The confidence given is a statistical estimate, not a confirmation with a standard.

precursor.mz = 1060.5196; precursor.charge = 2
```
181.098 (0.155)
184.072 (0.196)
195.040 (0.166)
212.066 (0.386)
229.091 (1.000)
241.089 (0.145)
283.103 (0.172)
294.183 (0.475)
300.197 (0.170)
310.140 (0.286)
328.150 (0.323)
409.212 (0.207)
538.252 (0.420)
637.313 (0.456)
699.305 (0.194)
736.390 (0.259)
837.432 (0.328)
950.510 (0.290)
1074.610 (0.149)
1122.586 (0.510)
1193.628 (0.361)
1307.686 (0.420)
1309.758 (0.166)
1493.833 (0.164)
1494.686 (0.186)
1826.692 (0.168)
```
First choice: NNAPTEWNATAITVVEDFK [99%]
Modifications: none; Monoisotopic mass: 2119.0222 Da; Precursor error: +1.2 ppm; Residues the ladder does not order: A3-W7, T10-A11, F18-K19
Interpreted peaks:
ion	m/z
b_2-NH3+	212.066
b_2+	229.091
b_3-NH3+	283.103
y_2+	294.183
int. PTE-H2O	310.140
int. PTE	328.150
y_3+	409.212
y_4+	538.252
y_5+	637.313
int. PTEWNA	699.305
y_6+	736.390
y_7+	837.432
y_8+	950.510
y_10+	1122.586
y_11+	1193.628
y_12+	1307.686

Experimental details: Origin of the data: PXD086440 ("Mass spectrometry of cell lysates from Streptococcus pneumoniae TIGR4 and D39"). Species in the dataset: Streptococcus pneumoniae TIGR4 and Streptococcus pneumoniae D39. Conditions of this sample: strain: D39; genotype: wild type; material: cell lysate; extract: size-exclusion fractions 4-5, >10 kDa, SDS-PAGE band. Protease: trypsin. Spectra from Q Exactive HF.